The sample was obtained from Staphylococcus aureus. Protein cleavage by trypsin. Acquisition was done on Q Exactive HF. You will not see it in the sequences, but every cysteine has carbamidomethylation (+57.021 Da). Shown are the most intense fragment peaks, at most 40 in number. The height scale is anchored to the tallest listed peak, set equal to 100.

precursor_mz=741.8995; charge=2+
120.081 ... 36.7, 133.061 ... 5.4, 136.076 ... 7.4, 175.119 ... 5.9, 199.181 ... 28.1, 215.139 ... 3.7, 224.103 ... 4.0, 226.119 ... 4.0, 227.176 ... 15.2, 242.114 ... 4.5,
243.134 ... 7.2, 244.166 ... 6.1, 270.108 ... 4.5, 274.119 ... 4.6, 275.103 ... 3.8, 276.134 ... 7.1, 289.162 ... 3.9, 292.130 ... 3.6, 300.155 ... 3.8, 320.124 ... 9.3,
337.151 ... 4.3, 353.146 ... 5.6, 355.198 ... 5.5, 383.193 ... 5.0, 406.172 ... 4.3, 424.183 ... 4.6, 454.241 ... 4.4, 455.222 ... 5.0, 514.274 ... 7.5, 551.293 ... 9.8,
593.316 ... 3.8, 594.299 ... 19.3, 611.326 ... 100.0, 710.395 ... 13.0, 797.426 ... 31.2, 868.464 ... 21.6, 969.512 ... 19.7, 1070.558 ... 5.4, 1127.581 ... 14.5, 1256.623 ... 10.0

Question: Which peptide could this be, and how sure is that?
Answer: ILEGTTASVPPQGGR
Posterior probability: 0.99
Other possibilities: none

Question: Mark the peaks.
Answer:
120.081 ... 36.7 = none, 133.061 ... 5.4 = none, 136.076 ... 7.4 = none, 175.119 ... 5.9 = y1, 199.181 ... 28.1 = a2, 215.139 ... 3.7 = internal-LE-CO, 224.103 ... 4.0 = none, 226.119 ... 4.0 = internal-PQ, 227.176 ... 15.2 = b2, 242.114 ... 4.5 = none,
243.134 ... 7.2 = internal-LE, 244.166 ... 6.1 = none, 270.108 ... 4.5 = none, 274.119 ... 4.6 = none, 275.103 ... 3.8 = none, 276.134 ... 7.1 = none, 289.162 ... 3.9 = y3, 292.130 ... 3.6 = none, 300.155 ... 3.8 = internal-LEG, 320.124 ... 9.3 = none,
337.151 ... 4.3 = none, 353.146 ... 5.6 = none, 355.198 ... 5.5 = internal-ASVP, 383.193 ... 5.0 = none, 406.172 ... 4.3 = none, 424.183 ... 4.6 = none, 454.241 ... 4.4 = none, 455.222 ... 5.0 = none, 514.274 ... 7.5 = y5, 551.293 ... 9.8 = none,
593.316 ... 3.8 = none, 594.299 ... 19.3 = y6-NH3, 611.326 ... 100.0 = y6, 710.395 ... 13.0 = y7, 797.426 ... 31.2 = y8, 868.464 ... 21.6 = y9, 969.512 ... 19.7 = none, 1070.558 ... 5.4 = y11, 1127.581 ... 14.5 = y12, 1256.623 ... 10.0 = y13

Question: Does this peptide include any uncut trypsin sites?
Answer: There are none.

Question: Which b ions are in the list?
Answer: b2.

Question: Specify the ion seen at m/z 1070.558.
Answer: Ion y11 is the peak at m/z 1070.558: the last 11 residues (TTASVPPQGGR), charge 1+.

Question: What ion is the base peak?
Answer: m/z 611.326 = y6; the last 6 residues (PPQGGR), charge 1+.